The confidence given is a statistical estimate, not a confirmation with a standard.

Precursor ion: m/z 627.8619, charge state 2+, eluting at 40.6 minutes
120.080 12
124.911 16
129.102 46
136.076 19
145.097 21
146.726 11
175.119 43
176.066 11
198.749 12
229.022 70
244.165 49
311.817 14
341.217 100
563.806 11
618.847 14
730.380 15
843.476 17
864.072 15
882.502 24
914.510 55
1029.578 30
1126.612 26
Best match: KPFSGNVIAPPK, 0.99
Modifications: none | Molecular formula: C59H95N15O15 | Calculated mass: 1253.7132 Da | Error: -3.2 ppm | Intensity explained: 63% | Bond coverage: 7 of 11 | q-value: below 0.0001 | Protein match: Cytoplasmic polyadenylation element-binding protein 2 (CPEB2, Q7Z5Q1) | Protein's organism: Homo sapiens | Stretches of unproven order: S4-V7, P11-K12
Annotation: 341.22: y3, 914.51: b9, 244.17: y2, 129.10: y1-H2O, 1029.58: y10, 1126.61: y11, 882.50: y9, 843.48: b8, 730.38: b7, 618.85: prec-H2O++, 120.08: Imm-F, 563.81: y11++

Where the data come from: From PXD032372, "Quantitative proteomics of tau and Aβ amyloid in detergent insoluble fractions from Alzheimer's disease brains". The sample was sourced from Homo sapiens. Cleavage enzyme: trypsin. Instrument: Orbitrap Eclipse; fragmentation: HCD.